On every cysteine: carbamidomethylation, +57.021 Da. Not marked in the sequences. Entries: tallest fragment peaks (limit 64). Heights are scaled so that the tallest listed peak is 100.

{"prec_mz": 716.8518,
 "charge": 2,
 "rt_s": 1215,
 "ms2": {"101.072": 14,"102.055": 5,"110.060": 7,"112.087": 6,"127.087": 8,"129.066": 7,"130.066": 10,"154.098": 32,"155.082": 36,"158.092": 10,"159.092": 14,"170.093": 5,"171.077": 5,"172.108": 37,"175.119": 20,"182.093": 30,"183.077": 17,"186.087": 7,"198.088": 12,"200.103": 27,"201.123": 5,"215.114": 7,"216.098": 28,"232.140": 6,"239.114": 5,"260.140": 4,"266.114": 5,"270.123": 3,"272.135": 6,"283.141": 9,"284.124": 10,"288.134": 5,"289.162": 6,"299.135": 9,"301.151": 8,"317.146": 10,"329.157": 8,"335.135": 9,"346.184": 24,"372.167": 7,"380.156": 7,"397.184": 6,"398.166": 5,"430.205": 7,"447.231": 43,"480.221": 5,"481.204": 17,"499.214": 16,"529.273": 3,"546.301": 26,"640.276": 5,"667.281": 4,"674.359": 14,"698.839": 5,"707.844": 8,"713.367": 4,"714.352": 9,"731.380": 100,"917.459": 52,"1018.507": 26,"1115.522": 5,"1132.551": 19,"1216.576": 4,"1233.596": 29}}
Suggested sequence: QATNTWGQVTGGGR, probability 99%
PTMs: none; Calculated mass: 1431.6855 Da; Mass error: +2.5 ppm; Bonds covered: 12 of 13; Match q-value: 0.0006; Neutral mass: 1431.689 Da; Order not shown by the fragments: Q1-A2
Matched peaks: y1 at 175.119, y2 at 232.140, y3 at 289.162, y4 at 346.184, y5 at 447.231, y6 at 546.301, y7 at 674.359, y8 at 731.380, y9 at 917.459, y10 at 1018.507, y11 at 1132.551, y12 at 1233.596, b2 at 200.103, b3 at 301.151, y1-NH3 at 158.092, y2-NH3 at 215.114, y3-NH3 at 272.135, y4-NH3 at 329.157, y5-NH3 at 430.205, y6-NH3 at 529.273, y8-H2O at 713.367, y8-NH3 at 714.352, y11-NH3 at 1115.522, y12-NH3 at 1216.576, b2-H2O at 182.093, b2-NH3 at 183.077, b3-H2O at 283.141, b3-NH3 at 284.124, b4-H2O at 397.184, b4-NH3 at 398.166, b5-NH3 at 499.214, a1 at 101.072, a2 at 172.108, p-H2O++ at 707.844, internal-GQ at 186.087, internal-TN-H2O at 198.088, internal-VT at 201.123, internal-TN at 216.098, internal-TW-CO at 260.140, internal-TW-H2O at 270.123, internal-TW at 288.134, internal-TNT-H2O at 299.135, internal-TNT at 317.146, internal-WGQ at 372.167, imm R-NH3 at 112.087, imm W at 159.092

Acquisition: The digest was prepared with trypsin. The spectra were recorded on Q Exactive.